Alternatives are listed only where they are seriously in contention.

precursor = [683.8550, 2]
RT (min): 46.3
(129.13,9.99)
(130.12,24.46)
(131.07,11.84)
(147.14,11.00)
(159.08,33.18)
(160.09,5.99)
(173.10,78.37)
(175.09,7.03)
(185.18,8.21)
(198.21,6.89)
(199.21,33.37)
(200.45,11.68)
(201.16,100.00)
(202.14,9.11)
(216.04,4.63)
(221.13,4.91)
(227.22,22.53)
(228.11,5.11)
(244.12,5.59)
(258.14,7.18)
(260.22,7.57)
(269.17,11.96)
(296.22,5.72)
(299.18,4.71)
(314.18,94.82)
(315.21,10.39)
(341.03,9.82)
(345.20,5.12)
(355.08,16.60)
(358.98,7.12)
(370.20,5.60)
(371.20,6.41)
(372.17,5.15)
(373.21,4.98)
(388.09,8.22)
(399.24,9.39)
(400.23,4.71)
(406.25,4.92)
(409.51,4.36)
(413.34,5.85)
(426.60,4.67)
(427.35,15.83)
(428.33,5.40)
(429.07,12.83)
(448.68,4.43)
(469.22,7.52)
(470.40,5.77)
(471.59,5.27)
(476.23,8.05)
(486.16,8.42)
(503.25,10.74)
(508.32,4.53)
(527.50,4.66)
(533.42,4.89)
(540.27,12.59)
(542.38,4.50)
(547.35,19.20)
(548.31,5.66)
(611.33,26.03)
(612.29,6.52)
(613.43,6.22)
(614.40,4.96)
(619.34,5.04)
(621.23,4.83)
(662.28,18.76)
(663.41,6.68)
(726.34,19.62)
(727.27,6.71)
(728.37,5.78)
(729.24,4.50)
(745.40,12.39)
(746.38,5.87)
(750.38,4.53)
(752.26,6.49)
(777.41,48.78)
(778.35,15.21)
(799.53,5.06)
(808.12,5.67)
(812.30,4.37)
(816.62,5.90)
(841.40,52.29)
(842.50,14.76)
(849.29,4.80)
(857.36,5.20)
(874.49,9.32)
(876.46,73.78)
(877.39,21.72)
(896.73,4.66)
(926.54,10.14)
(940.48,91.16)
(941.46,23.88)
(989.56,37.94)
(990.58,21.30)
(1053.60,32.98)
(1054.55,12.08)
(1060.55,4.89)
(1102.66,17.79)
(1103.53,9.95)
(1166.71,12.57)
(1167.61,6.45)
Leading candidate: SILIVDDAAFM(ox)R (0.99)
Elemental formula: C60H99N15O19S; Theoretical neutral mass: 1365.6962 Da; Precursor mass error: -0.6 ppm; From protein: Stage 0 sporulation protein A homolog (Ccel_2037, B8I3P0); Protein's organism: Ruminiclostridium cellulolyticum
Matched peaks: 173.10: a2; 175.09: y1; 201.16: b2; 296.22: b3-H2O; 314.18: b3; 399.24: a4; 427.35: b4; 428.33: b4 13C; 469.22: y3; 508.32: b5-H2O; 540.27: y4; 611.33: y5; 612.29: y5 13C; 726.34: y6; 727.27: y6 13C; 799.53: a8; 841.40: y7; 842.50: y7 13C; 940.48: y8; 941.46: y8 13C; 1053.60: y9; 1054.55: y9 13C; 1166.71: y10; 1167.61: y10 13C

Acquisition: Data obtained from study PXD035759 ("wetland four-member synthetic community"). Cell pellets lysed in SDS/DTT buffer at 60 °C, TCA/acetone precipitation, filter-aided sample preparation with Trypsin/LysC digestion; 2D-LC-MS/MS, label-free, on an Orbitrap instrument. Sample conditions: organism: Ruminiclostridium cellulolyticum + Desulfovibrio vulgaris + Methanospirillum hungatei + Methanosaeta concilii; strain: H10 + Hildenborough + JF-1 + GP6; material: cells (quad-culture cell pellet); medium: modified VM medium with 10 g/L cellulose. Protein cleavage by trypsin. Instrument: LTQ Orbitrap Elite (fragmentation by HCD). Fragments were measured at unit resolution, so match them within 0.5 m/z.